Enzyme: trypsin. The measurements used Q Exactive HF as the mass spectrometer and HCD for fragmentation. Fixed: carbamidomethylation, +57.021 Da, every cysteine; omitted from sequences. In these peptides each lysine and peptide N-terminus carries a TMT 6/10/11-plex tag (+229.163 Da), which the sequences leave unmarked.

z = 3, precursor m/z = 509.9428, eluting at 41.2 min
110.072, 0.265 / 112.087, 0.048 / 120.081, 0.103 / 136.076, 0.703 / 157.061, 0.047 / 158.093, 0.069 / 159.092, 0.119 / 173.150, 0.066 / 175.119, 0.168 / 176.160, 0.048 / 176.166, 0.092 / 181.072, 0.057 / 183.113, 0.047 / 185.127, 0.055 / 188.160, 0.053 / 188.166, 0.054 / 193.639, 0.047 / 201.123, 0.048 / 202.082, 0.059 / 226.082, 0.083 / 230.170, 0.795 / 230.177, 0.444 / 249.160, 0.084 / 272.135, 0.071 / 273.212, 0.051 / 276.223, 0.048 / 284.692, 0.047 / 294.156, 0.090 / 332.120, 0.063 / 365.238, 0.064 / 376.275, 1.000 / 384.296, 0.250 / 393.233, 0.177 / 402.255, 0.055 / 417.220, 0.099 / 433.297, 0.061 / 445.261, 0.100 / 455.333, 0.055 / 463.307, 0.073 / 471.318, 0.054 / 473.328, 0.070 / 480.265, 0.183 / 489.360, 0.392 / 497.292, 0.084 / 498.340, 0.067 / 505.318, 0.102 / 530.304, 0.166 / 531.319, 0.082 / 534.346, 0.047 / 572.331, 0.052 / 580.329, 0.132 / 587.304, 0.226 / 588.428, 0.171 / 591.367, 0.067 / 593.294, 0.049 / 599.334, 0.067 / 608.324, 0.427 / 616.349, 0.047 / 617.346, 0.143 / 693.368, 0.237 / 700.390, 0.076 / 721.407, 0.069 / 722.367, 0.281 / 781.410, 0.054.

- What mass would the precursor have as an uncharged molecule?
  1526.807 Da, calculated as (m/z − 1.00728) × 3.

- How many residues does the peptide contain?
  10 residues long.

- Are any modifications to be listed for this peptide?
  The answer is no.

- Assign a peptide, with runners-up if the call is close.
  YSQNIYIQNR (0.99)

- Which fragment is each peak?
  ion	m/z
y1	175.119
y3	417.220
y4	530.304
y5	693.368
b1	393.233
b2	480.265
b3	608.324
b4	722.367
y1-NH3	158.093
y2-NH3	272.135
a1	365.238
a3	580.329
R-NH3 immonium	112.087
Y immonium	136.076
tag ion	230.170

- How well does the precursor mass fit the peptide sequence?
  +1.4 ppm, based on a calculated m/z of 509.9421.